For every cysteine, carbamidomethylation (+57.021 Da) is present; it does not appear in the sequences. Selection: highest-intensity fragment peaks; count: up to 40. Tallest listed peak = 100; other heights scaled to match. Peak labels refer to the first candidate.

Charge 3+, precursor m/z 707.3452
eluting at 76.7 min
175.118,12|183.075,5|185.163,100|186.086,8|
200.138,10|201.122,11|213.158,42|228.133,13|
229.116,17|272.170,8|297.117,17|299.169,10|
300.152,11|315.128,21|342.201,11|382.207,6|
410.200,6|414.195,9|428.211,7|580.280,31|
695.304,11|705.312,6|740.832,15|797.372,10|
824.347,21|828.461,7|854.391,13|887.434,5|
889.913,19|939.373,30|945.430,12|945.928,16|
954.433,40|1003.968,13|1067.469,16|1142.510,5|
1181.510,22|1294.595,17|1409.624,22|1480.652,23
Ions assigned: none made
Sequence: unknown

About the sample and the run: Proteins were cut into peptides with trypsin. The data come from Q Exactive.